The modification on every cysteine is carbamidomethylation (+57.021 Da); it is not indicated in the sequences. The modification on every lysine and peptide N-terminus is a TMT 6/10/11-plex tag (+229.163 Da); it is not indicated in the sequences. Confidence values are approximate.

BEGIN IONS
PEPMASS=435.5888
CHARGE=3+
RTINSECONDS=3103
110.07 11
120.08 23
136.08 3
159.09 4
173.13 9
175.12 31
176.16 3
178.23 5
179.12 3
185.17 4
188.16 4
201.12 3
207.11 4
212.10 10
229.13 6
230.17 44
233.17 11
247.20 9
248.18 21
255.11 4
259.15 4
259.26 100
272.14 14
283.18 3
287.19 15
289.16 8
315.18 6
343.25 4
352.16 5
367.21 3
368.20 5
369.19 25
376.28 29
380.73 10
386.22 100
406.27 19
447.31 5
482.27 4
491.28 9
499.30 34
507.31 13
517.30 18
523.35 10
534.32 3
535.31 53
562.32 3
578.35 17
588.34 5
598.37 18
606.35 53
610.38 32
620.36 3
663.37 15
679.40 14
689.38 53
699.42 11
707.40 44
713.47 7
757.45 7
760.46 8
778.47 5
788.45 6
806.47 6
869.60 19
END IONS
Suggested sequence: GFTATVIPNR, probability 99%
Modified residues: only the fixed ones | Molecular formula: C56[13C]4H98N15[15N]O16 | Precursor error: -0.4 ppm | Explained intensity: 64% | Backbone bonds with an ion: 8 of 9 | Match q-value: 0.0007 | Organism: Bacillus subtilis | Order not fixed by the main ion series: F2-T3
Ions assigned: 175.12: y1 +R | 289.16: y2 +N | 386.22: y3 +P | 499.30: y4 +I | 598.37: y5 +V | 699.42: y6 +T | 287.19: b1 +G | 535.31: b3 +FT | 606.35: b4 +A | 707.40: b5 +T | 806.47: b6 +V | 272.14: y2-17 | 368.20: y3-18 | 369.19: y3-17 | 482.27: y4-17 | 517.30: b3-18 | 588.34: b4-18 | 689.38: b5-18 | 788.45: b6-18 | 406.27: a2 | 507.31: a3 | 578.35: a4 | 679.40: a5 | 778.47: a6 | 173.13: int. TV-28 | 201.12: int. TV | 212.10: int. PN | 120.08: imm F | 230.17: whole tag

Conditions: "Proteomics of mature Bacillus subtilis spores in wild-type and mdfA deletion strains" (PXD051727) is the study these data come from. Sample from Bacillus subtilis PY79. The sample: strain: PY79; material: mature spores; extract: high pH reversed-phase peptide fraction; fraction: 7. Enzyme: trypsin. Spectra were acquired on Orbitrap Fusion.